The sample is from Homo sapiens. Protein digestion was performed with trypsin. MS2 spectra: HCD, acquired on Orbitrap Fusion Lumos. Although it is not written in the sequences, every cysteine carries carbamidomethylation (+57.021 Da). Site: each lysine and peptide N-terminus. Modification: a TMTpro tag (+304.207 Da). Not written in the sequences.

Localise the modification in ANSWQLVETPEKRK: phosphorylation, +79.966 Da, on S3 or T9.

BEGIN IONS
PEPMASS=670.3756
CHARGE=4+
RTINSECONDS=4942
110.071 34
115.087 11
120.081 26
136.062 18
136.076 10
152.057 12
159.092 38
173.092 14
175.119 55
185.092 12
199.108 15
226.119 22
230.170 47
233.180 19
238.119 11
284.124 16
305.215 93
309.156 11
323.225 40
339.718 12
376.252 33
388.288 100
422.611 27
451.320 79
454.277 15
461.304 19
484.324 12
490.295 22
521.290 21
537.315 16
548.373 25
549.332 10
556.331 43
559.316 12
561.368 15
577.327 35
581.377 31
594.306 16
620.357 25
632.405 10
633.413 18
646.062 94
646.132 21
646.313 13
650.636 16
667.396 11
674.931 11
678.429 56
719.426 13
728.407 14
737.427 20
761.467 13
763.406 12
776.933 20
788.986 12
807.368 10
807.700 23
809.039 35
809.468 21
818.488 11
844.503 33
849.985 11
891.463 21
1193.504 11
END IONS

T9, not S3, is consistent with b3 at 577.327, b4 at 763.406 and b5 at 891.463. The modification is placed on T9, which gives ANSWQLVET(ph)PEKRK.

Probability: 99%
Labelled peaks:
159.09 imm. W
305.22 cleaved tag
376.25 b1
422.61 y5^3+
451.32 y1
490.30 b2
549.33 a3
559.32 b3-18
577.33 b3
633.41 y5^2+
674.93 y6-98^2+
763.41 b4
788.99 y8-98^2+
891.46 b5